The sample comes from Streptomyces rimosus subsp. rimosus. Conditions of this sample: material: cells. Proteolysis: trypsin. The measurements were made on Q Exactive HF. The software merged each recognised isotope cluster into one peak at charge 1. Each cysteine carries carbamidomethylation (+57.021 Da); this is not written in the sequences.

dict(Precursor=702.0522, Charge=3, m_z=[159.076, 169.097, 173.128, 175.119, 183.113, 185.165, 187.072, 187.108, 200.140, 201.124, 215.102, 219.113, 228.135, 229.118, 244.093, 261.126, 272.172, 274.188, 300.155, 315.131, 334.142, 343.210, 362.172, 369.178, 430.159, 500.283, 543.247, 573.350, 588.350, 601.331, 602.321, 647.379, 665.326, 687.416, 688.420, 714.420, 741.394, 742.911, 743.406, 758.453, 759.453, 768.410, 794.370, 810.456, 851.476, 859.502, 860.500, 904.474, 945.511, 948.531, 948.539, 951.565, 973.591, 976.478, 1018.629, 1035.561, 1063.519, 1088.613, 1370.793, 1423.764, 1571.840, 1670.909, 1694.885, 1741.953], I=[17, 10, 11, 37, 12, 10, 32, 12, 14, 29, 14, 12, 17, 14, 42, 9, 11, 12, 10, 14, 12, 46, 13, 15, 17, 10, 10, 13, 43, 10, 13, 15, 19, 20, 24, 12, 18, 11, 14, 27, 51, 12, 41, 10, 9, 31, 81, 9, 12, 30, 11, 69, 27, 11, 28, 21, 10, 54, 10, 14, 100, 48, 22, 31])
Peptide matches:
#1 ADVTVTFGAYKPGLLIDPAR 90%
Elemental formula: C97H154N24O28
Theoretical neutral mass: 2103.1364 Da
Precursor mass error: -0.8 ppm
Backbone bonds with an ion: 5 of 19
From protein: Bifunctional NAD(P)H-hydrate repair enzyme (nnr, A0ABY3Z4M9)
Order not fixed by the main ion series: A1-D2, V3-F7, G8-K11, P12-D17, P18-A19
Peaks accounted for: 951.565 y9, 343.210 y3, 175.119 y1, 187.072 b2, 159.076 a2, 369.178 b4-H2O, 1370.793 y13